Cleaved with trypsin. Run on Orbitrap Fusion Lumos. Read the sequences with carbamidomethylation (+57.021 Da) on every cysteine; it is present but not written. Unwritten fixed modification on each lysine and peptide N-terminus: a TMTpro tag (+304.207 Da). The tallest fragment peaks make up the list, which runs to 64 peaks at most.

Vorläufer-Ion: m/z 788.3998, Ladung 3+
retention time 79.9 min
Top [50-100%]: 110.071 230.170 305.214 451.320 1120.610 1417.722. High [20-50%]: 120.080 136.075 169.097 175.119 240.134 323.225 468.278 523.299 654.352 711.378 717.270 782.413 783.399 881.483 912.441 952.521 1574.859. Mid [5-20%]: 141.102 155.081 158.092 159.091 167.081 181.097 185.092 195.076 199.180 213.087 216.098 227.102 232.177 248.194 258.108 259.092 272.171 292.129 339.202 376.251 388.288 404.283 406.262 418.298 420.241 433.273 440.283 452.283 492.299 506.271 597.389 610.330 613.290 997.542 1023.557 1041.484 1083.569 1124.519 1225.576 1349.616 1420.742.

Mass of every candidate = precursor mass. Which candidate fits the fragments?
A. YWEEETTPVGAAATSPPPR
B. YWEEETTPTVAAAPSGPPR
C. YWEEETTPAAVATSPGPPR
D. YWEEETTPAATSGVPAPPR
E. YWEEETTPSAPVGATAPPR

The answer is C. For the b and y ions, the match counts are 9 for A, 10 for B, 15 for C, 11 for D and 9 for E.

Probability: 0.99
Marked peaks: 305.214 whole tag | 1120.610 y12+ | 175.119 y1+ | 783.399 b3+ | 912.441 b4+ | 136.075 imm(Y) | 468.278 b1+ | 782.413 y8+ | 881.483 y9+ | 523.299 y5+ | 711.378 y7+ | 952.521 y10+ | 240.134 int. PAA | 654.352 b2+ | 1041.484 b5+ | 159.091 imm(W) | 610.330 y6+ | 1124.519 b6-H2O+ | 506.271 y5-NH3+ | 339.202 int. PAAV | 158.092 y1-NH3+ | 440.283 a1+ | 272.171 y2+ | 1023.557 y11+ | 1225.576 b7-H2O+